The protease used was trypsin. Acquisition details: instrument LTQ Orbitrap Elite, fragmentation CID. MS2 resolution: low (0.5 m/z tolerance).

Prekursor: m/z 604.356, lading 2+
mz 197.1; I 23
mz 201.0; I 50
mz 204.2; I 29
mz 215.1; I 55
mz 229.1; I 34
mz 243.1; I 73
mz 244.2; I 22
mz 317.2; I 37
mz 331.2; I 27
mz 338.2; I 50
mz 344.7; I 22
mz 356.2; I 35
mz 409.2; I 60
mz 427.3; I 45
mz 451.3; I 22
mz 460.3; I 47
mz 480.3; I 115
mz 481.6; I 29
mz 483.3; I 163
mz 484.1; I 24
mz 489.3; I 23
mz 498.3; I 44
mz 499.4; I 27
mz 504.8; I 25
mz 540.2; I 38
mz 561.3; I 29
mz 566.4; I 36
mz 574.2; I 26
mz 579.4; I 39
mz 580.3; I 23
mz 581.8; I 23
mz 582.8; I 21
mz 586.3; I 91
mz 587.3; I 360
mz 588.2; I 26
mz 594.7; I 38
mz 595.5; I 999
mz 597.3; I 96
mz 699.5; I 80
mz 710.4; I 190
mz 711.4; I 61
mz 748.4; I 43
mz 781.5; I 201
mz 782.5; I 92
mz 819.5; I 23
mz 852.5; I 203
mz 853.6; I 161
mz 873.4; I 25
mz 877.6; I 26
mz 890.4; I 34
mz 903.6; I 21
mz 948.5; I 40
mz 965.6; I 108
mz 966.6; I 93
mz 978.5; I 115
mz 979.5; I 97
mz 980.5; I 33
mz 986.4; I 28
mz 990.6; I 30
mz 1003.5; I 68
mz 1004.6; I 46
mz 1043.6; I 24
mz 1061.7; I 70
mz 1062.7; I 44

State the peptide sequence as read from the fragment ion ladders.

Precursor at m/z 604.356 and 2+, hence neutral mass 1206.697 Da.

Starting from water plus a proton (19.018), the y series reads from the C-terminus:
y? 331.2: +312.2 = perhaps R + R
y? 460.3: +129.1 = E
y? 597.3: +137.0 = H
y? 710.4: +113.1 = L/I
y? 781.5: +71.1 = A
y? 852.5: +71.0 = A
y? 965.6: +113.1 = L/I
From the last y ion to the intact peptide (MH+): 242.1 = maybe E + L/I, or K/Q + N; order not shown

For the b series, read from the N-terminus and start from a proton (1.007):
b2 243.1: +242.1 = maybe E + L/I, or K/Q + N; order not shown
b3 356.2: +113.1 = L/I
b4 427.3: +71.1 = A
b5 498.3: +71.0 = A
b7 748.4: +250.1 = maybe H + L/I, or S + Y; order not shown
b8 877.6: +129.2 = E
b9 990.6: +113.0 = L/I
The gap from the last b ion to the whole peptide (MH+, less water) is 199.1, which corresponds to maybe A + K/Q; order not shown

Result: <gap 242.1>LAALHEL<gap 199.1>, incomplete where a mass is shown. Mass does not tell L from I, so L stands for either.

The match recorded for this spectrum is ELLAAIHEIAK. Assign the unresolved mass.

EL weighs 242.127, for the gap of 242.1.
AK weighs 199.132, for the gap of 199.1.
Peptide mass: 1206.697 Da (calculated).

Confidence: very high, 99%
Annotation: 595.5: precursor-H2O^2; 852.5: y8; 781.5: y7; 710.4: y6; 483.3: y9^2; 480.3: b5-H2O; 965.6: y9; 597.3: y5; 782.5: y7+i; 243.1: b2; 711.4: y6+i; 409.2: b4-H2O; 215.1: a2; 338.2: b3-H2O; 460.3: y4; 427.3: b4; 498.3: b5; 748.4: b7; 948.5: y9-NH3; 579.4: y5-H2O; 356.2: b3; 990.6: b9; 331.2: y3; 877.6: b8; 1043.6: b10-H2O